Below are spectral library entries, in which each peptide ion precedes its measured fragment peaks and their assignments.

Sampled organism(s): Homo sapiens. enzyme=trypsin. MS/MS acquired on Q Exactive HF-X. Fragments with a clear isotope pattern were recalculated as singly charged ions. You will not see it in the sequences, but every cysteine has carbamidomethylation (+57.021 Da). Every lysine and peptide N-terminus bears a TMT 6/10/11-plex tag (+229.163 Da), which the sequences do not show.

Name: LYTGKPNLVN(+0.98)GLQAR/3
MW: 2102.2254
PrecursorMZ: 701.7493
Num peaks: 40
101.0709 6 imm Q
110.0713 16
120.0808 5
136.0758 12 imm Y
158.0924 6 y1-NH3+
173.1497 4
175.1190 21 y1+
213.1354 4
213.1443 5
230.1702 59 intact tag
248.1808 5
315.2591 8 a1+
343.2539 14 b1+
376.2756 11
433.2975 7
506.3181 5 b2+
544.3202 48 y5+
580.3668 7
659.3456 5 y6+
681.4143 5
744.4325 7
865.5208 7 b12++
994.6520 4
1021.6449 17 b5+
1082.5955 22 y10+
1232.7410 15 b7+
1317.8289 7 a8+
1345.8278 9 b8+
1402.7979 4
1559.9224 21 b10+
1597.9250 7 y13+
1616.9417 17 b11+
1760.9878 10 y14+
1793.9948 5
1875.0751 7
1929.0887 6
1946.1102 64
1977.1198 4
2086.2122 6
2103.2346 100 precursor+
Conf.: 0.99